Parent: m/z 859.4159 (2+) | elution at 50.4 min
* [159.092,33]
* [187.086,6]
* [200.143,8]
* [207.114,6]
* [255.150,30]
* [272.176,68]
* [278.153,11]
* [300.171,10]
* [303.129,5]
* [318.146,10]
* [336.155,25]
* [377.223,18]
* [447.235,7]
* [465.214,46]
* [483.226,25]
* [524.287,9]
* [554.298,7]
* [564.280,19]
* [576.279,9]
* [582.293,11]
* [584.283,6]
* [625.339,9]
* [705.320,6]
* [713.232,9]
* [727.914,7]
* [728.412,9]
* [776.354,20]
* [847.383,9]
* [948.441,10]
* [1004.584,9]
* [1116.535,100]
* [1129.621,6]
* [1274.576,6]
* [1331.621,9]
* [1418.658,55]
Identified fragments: y3 at 447.235, y4 at 576.279, y5 at 705.320, y6 at 776.354, y7 at 847.383, y8 at 948.441, y10 at 1116.535, y12 at 1274.576, y13 at 1331.621, y14 at 1418.658, b2 at 300.171, b5-H2O at 483.226, b6-H2O at 584.283, a2 at 272.176, internal SGGT at 303.129, immonium W at 159.092
First choice: WLSGGTPATAAEENWK, 99%
PTMs: none | Elemental formula: C77H112N20O25 | Calculated monoisotopic mass: 1716.8107 Da | Error: +3.8 ppm | Share of listed intensity explained: 60% | Cleavages seen: 10 of 15 | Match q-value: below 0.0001 | Organism: Brucella abortus | Neutral mass: 1716.817 Da | Residues whose order the peaks leave open: W1-L2, G5-T6, P7-A8, N14-K16

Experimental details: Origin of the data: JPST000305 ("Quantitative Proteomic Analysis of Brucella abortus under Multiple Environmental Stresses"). Source organism: Brucella abortus. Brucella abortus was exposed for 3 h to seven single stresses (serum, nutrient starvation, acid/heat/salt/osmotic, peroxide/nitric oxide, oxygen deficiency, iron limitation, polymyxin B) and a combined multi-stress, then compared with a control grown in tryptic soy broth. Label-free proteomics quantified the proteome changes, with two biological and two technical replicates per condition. Conditions of this sample: strain: 104-M; material: cells. Cleaved with trypsin. MS/MS acquired on Q Exactive.